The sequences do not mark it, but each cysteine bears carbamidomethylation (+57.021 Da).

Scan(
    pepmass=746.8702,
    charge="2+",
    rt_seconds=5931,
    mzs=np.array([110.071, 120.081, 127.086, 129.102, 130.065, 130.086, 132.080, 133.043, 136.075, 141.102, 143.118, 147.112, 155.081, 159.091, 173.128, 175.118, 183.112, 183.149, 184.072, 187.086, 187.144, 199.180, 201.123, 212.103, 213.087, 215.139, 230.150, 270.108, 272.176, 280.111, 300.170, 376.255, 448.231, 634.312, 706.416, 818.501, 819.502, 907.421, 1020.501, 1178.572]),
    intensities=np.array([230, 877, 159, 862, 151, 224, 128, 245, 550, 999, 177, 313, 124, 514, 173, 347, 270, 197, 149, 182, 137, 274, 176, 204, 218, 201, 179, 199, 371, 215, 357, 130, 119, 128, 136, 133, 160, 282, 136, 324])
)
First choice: GSGLGTICLWSWR [near certain, 99%]
Chemical formula: C67H101N19O18S | Theoretical neutral mass: 1491.7293 Da | Measured neutral mass: 1491.726 Da
Peak annotations:
y1: 175.118
y3: 448.231
y4: 634.312
y6: 907.421
y7: 1020.501
y9: 1178.572
b3-18: 184.072
Imm-C(cam): 133.043
Imm-W: 159.091

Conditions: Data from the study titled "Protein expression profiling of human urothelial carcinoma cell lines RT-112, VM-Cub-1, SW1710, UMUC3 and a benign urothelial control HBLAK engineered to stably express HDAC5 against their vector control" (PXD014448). The sample was prepared from Homo sapiens. The sample: strain: UM-UC-3; material: cultured cells; genotype: HDAC5 overexpression (lentiviral); health: urothelial carcinoma; medium: DMEM GlutaMAX with 10% fetal calf serum. Proteins were cut into peptides with trypsin. The measurements used Q Exactive as the mass spectrometer and HCD for fragmentation.